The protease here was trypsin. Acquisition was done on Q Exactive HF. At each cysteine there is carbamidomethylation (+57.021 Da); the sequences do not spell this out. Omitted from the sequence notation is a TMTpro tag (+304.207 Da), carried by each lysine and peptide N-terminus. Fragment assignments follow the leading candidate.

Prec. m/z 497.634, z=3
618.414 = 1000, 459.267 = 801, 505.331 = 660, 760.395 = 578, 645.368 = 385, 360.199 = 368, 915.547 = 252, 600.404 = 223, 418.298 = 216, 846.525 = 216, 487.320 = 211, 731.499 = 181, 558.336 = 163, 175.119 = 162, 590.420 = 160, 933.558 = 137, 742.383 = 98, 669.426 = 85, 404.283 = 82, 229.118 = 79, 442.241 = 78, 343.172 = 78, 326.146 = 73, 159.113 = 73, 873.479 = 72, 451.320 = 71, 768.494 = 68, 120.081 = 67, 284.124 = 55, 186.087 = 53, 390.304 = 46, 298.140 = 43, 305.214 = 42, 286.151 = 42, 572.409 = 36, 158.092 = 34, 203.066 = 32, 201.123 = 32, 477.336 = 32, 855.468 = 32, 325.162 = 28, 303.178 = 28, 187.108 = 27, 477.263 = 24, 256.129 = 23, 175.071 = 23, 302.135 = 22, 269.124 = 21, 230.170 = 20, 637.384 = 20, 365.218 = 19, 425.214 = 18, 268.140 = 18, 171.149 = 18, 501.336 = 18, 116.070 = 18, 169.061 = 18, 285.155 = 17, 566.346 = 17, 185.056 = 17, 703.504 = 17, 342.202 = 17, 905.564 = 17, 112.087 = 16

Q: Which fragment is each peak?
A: y1+ +R at 175.119 | y2+ +Q at 303.178 | y3+ +G at 360.199 | y4+ +V at 459.267 | y5+ +V at 558.336 | y6+ +S at 645.368 | y7+ +D at 760.395 | y8+ +L at 873.479 | b1+ +L at 418.298 | b2+ +S at 505.331 | b3+ +L at 618.414 | b4+ +L at 731.499 | b5+ +D at 846.525 | b6+ +S at 933.558 | y1-NH3+ at 158.092 | y2-NH3+ at 286.151 | y3-NH3+ at 343.172 | y4-NH3+ at 442.241 | y7-H2O+ at 742.383 | y8-H2O+ at 855.468 | b2-H2O+ at 487.320 | b3-H2O+ at 600.404 | b6-H2O+ at 915.547 | a1+ at 390.304 | a2+ at 477.336 | a3+ at 590.420 | a4+ at 703.504 | a6+ at 905.564 | int(SV-CO) at 159.113 | int(DS-CO) at 175.071 | int(DS-H2O) at 185.056 | int(GQ) at 186.087 | int(SV) at 187.108 | int(SL) at 201.123 | int(DS) at 203.066 | int(LD) at 229.118 | int(DSV-H2O) at 284.124 | int(VGQ) at 285.155 | int(DSV) at 302.135 | int(LLD) at 342.202 | imm R-NH3 at 112.087 | cleaved tag at 305.214

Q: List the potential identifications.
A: LSLLDSVVGQR
P(correct): 99%